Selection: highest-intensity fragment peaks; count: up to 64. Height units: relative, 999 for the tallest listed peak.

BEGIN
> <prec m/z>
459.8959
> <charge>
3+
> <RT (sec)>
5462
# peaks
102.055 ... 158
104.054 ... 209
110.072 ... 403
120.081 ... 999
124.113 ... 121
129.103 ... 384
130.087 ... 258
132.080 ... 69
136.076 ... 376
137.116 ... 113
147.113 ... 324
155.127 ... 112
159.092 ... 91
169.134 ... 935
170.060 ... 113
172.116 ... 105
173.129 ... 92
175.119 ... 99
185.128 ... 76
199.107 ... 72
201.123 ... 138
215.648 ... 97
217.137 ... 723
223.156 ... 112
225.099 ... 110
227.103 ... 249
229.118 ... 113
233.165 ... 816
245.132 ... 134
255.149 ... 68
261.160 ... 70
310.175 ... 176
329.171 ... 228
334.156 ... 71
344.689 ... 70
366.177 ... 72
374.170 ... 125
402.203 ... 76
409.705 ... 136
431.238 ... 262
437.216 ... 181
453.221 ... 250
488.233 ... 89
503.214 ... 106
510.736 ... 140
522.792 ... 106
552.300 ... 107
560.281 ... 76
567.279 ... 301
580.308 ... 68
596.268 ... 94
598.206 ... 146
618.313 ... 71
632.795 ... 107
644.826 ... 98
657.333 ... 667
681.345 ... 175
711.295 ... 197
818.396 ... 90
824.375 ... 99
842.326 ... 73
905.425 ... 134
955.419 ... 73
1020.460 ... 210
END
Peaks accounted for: 217.137 = a2 | 110.072 = H immonium | 129.103 = y1-H2O | 136.076 = Y immonium | 147.113 = y1 | 567.279 = y9^2 | 130.087 = y1-NH3 | 453.221 = y7^2 | 1020.460 = y8 | 104.054 = M immonium | 310.175 = y2 | 681.345 = y5 | 102.055 = E immonium | 510.736 = y8^2 | 409.705 = y6^2 | 905.425 = y7 | 245.132 = b2 | 632.795 = y10^2 | 552.300 = y4 | 818.396 = y6 | 560.281 = b5 | 955.419 = b8
Candidate sequences:
1. LMLDSHEELYK (prob. 0.99)
Calculated mass: 1376.6646 Da
Error: +0.9 ppm
Source protein: Cytoplasmic dynein 1 heavy chain 1 (DYNC1H1, Q14204)
Stretches of unproven order: none

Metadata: The sample was sourced from Homo sapiens. Frag. method: HCD.